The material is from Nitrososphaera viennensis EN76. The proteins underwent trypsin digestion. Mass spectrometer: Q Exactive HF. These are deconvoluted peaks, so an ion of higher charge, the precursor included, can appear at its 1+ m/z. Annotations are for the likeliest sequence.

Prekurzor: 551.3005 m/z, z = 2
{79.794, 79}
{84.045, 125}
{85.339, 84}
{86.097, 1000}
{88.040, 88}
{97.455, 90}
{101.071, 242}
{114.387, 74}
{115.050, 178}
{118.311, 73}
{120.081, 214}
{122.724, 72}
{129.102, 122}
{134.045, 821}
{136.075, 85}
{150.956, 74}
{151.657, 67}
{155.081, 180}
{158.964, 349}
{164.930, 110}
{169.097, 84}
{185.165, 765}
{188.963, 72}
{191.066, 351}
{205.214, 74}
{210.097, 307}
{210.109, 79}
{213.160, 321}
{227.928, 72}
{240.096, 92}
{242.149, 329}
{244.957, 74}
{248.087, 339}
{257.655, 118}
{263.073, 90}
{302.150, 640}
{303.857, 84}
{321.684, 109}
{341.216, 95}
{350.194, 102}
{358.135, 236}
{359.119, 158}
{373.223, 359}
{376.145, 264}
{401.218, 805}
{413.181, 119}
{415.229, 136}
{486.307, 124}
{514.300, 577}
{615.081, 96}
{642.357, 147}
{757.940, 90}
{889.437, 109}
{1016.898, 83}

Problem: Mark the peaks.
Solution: y1 +D at 134.05, y2 +G at 191.07, y3 +G at 248.09, y4 +Q at 376.15, y9 at 889.44, b2 +LV at 213.16, b5 +PGF at 514.30, y4-H2O at 358.14, y4-NH3 at 359.12, a2 at 185.17, a5 at 486.31, GG internal at 115.05, PG internal at 155.08, IQ internal at 242.15, PGF internal at 302.15, VIQ internal at 341.22, VPGF internal at 401.22, PGFVIQ internal at 642.36, Imm-Q-NH3 at 84.05, Imm-L/I at 86.10, Imm-D at 88.04, Imm-Q at 101.07, Imm-F at 120.08

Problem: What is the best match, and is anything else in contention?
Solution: LVPGFVIQGGD
Probability: 0.98
Other contenders: n/a

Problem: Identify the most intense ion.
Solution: The ion Imm-L/I accounts for m/z 86.097: the immonium ion of leucine or isoleucine.

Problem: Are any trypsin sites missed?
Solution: No.